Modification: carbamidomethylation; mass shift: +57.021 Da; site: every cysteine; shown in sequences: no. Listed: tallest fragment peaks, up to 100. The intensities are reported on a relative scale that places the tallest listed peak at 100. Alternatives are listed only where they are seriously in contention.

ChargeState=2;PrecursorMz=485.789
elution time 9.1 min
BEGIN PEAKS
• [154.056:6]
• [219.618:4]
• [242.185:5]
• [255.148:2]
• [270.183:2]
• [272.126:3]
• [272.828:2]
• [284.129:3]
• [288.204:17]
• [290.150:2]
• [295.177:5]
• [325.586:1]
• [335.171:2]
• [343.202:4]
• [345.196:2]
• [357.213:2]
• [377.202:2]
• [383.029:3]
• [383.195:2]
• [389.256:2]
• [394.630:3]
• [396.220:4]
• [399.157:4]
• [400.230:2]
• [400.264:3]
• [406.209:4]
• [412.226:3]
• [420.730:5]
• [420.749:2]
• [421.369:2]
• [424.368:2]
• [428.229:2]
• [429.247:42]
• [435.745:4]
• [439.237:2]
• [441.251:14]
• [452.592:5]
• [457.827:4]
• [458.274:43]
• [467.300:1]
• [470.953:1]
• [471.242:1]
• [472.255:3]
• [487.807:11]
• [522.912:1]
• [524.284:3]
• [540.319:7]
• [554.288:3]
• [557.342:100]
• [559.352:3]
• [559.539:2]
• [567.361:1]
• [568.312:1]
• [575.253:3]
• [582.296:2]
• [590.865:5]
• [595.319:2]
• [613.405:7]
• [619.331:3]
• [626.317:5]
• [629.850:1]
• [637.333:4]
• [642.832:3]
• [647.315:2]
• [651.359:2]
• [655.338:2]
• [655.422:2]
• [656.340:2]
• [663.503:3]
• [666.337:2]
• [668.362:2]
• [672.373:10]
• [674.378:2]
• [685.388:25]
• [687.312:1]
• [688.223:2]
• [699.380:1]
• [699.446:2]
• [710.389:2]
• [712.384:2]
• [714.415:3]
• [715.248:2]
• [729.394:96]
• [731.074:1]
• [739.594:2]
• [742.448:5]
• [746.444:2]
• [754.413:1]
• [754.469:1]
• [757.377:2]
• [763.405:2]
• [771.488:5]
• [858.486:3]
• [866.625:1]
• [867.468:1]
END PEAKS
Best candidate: IKGDVPSVR
Confidence: high
Alternative assignments: none
Formula: C42H75N13O13
Theoretical neutral mass: 969.5607 Da
Stretches of unproven order: P6-R9
Identified fragments: y4 = 458.274 | y5 = 557.342 | y6 = 672.373 | y7 = 729.394 | y8++ = 429.247 | b2 = 242.185 | y4-NH3 = 441.251 | y5-NH3 = 540.319 | y6-NH3 = 655.338 | y8-NH3++ = 420.730 | b4-H2O = 396.220 | GDV internal = 272.126

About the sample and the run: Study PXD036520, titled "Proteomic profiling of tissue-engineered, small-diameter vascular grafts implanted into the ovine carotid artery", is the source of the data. The sample was prepared from Ovis aries. Proteins were digested with trypsin. The measurements were made on timsTOF Pro.